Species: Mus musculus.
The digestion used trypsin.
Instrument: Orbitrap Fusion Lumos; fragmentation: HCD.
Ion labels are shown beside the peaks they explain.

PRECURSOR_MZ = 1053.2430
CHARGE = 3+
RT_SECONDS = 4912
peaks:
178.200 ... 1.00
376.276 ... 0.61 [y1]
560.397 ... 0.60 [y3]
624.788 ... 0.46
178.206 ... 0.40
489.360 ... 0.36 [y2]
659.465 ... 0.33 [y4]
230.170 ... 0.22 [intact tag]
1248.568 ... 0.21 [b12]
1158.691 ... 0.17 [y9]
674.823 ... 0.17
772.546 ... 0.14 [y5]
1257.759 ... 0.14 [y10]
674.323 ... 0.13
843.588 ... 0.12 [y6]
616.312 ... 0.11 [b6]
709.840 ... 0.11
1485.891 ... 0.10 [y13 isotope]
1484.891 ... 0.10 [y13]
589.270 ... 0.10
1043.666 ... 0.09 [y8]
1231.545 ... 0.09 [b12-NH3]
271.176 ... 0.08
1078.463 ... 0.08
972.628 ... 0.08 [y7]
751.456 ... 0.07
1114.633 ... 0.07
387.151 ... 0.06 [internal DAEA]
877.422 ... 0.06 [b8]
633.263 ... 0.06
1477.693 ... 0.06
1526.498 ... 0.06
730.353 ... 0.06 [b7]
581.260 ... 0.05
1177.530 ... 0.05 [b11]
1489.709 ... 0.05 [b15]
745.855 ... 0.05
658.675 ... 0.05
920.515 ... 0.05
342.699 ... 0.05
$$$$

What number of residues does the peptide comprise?
30 residues long.

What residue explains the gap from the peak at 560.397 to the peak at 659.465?
The spacing of 99.068 matches valine (V), whose residue mass is 99.068.

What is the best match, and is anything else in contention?
VAGM(ox)LQNFEGNAVAAIAGGLVDAEALVALK(tmt) (0.99)

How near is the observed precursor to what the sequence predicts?
With a calculated m/z of 1053.2425, the error comes to +0.5 ppm.